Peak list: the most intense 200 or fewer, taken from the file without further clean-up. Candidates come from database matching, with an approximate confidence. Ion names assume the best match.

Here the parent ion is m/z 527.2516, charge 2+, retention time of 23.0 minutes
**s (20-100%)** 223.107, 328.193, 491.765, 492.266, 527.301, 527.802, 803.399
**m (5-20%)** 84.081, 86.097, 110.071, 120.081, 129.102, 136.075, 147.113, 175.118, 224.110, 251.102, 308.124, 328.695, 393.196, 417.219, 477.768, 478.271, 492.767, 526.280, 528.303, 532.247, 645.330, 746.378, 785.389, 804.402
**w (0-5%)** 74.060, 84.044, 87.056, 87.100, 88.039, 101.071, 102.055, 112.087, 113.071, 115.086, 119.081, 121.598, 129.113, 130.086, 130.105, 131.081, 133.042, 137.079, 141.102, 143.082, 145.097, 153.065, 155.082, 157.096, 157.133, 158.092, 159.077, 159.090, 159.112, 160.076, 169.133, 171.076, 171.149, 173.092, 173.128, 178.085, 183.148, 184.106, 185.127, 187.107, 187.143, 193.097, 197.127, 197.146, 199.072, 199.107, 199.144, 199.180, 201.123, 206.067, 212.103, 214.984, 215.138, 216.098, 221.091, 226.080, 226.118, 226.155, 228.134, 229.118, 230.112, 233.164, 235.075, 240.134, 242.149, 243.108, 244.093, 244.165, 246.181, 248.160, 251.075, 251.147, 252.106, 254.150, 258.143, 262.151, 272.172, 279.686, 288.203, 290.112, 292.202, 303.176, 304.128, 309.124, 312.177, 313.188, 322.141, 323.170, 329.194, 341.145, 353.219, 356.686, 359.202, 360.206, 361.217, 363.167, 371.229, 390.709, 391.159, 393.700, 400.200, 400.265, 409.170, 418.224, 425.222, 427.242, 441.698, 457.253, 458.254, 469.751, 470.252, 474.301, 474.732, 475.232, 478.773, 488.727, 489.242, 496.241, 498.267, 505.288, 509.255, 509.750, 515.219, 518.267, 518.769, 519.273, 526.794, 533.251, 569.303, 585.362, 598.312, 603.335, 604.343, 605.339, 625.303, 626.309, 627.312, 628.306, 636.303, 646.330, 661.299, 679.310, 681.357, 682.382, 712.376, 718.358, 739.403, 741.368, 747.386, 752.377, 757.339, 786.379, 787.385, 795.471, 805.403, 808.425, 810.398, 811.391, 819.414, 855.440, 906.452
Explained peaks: 175.118 -> y1 +R; 303.176 -> y3 +GA; 417.219 -> y4 +N; 532.247 -> y5 +D; 645.330 -> y6 +L; 323.170 -> y6++; 746.378 -> y7 +T; 803.399 -> y8 +G; 251.102 -> b2 +SY; 308.124 -> b3 +G; 409.170 -> b4 +T; 158.092 -> y1-NH3; 515.219 -> y5-NH3; 628.306 -> y6-NH3; 785.389 -> y8-H2O; 786.379 -> y8-NH3; 393.196 -> y8-H2O++; 474.732 -> y9-H2O++; 290.112 -> b3-H2O; 391.159 -> b4-H2O; 223.107 -> a2; 131.081 -> internal GT-CO; 159.077 -> internal GT; 187.143 -> internal TL-CO; 193.097 -> internal YG-CO; 197.127 -> internal TL-H2O; 201.123 -> internal LD-CO; 215.138 -> internal TL; 221.091 -> internal YG; 229.118 -> internal LD; 243.108 -> internal NGA; 304.128 -> internal YGT-H2O; 322.141 -> internal YGT; 74.060 -> T immonium; 86.097 -> L/I immonium; 87.056 -> N immonium; 88.039 -> D immonium; 112.087 -> R-NH3 immonium; 129.113 -> R immonium; 136.075 -> Y immonium; 87.100 -> L/I immonium 13C; 137.079 -> Y immonium 13C; 224.110 -> a2 13C; 252.106 -> b2 13C; 393.700 -> y8-H2O++ 13C; 418.224 -> y4 13C; 475.232 -> y9-H2O++ 13C; 533.251 -> y5 13C; 646.330 -> y6 13C; 747.386 -> y7 13C; 787.385 -> y8-NH3 13C; 804.402 -> y8 13C; 805.403 -> y8 13C2
Putative peptide: SYGTLDNGAR
Estimated probability: 0.99
Theoretical neutral mass: 1052.4887 Da
Share of listed intensity explained: 41%
Bond coverage: 7 of 9
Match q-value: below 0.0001
Protein match: Glucose-methanol-choline oxidoreductase N-terminal domain-containing protein (A0A7M7IUA2)
Location: 321-330
Order taken from the database: S1-Y2, G8-A9

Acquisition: Sample source (organism): Nasonia vitripennis. Digestion protease: trypsin. Measured on Q Exactive HF.